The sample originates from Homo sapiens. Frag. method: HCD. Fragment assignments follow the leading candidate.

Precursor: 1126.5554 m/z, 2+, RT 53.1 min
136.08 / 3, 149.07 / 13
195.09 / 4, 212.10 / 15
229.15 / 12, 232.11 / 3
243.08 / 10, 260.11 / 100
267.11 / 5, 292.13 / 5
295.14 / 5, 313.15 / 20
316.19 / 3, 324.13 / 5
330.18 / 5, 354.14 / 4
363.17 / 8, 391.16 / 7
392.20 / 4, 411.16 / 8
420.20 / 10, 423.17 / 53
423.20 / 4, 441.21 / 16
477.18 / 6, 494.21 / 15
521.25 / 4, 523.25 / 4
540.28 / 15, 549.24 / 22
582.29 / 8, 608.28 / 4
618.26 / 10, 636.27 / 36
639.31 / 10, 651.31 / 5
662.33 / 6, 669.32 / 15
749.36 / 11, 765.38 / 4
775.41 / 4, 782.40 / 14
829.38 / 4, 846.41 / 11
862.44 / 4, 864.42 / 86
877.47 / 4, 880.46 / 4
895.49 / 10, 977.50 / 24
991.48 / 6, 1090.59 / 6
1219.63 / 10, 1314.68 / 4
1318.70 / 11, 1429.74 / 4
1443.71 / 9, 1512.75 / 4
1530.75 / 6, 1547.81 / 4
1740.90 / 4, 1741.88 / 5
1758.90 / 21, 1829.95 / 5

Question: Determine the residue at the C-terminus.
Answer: Leucine or isoleucine, symbol L/I.

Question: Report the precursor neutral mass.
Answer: First m/z − 1.00728, then × 2: 2251.096 Da.

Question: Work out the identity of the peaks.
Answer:
mz,ion
229.15,y2
316.19,y3
582.29,y5
639.31,y6
864.42,y8
977.50,y9
1090.59,y10
1219.63,y11
1318.70,y12
1547.81,y14
1758.90,y16
1829.95,y17
260.11,b2
423.17,b3
494.21,b4
749.36,y7-H2O
846.41,y8-H2O
1429.74,y13-NH3
1740.90,y16-H2O
1741.88,y16-NH3
243.08,b2-NH3
477.18,b4-NH3
232.11,a2
195.09,int(GH)
212.10,int(PN)
267.11,int(HE)
292.13,int(QY)
295.14,int(PNT-H2O)
313.15,int(PNT)
324.13,int(GHE)
354.14,int(HES)
363.17,int(QYA)
411.16,int(GHES)
420.20,int(PQGH)
441.21,int(PNTQ)
540.28,int(PNTQV)
549.24,int(PQGHE)
636.27,int(PQGHES)
669.32,int(PNTQVE)
136.08,imm Y

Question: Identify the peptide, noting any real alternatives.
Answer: MQYAPNTQVEILPQGHESPI
Match confidence: 99%
Not ruled out: -

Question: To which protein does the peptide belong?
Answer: Macrophage-capping protein (CAPG, P40121), residues 320 to 339.